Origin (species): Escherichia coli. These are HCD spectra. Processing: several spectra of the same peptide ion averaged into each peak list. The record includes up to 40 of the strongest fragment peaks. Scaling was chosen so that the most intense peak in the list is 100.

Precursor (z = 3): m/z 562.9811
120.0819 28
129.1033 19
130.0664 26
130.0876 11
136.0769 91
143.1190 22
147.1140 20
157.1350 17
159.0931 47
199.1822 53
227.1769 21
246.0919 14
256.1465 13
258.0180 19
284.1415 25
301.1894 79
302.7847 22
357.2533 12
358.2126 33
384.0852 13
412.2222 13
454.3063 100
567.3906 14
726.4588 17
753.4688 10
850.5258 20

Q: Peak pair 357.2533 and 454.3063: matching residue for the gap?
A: The residue matching the gap of 97.0530 is proline (P), residue mass 97.0528.

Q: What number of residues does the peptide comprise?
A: The peptide has 15 residues.

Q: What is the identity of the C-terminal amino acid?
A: K, lysine.

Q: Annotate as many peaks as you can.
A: y1 = 147.1140 | y3 = 357.2533 | y4 = 454.3063 | y5 = 567.3906 | y6 = 753.4688 | y7 = 850.5258 | b2 = 227.1769 | y1-H2O = 129.1033 | y1-NH3 = 130.0876 | a2 = 199.1822 | int. PW-CO = 256.1465 | int. PW = 284.1415 | imm(Y) = 136.0769 | imm(W) = 159.0931

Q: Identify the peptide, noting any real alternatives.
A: LIMATGSYPWIPPIK - very strong, 99%

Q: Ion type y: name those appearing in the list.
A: y1, y3, y4, y5, y6 and y7.

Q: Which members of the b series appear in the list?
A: b2.

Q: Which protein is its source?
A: Nitrite reductase (NADH) large subunit (nirB, P08201), residues 105 to 119.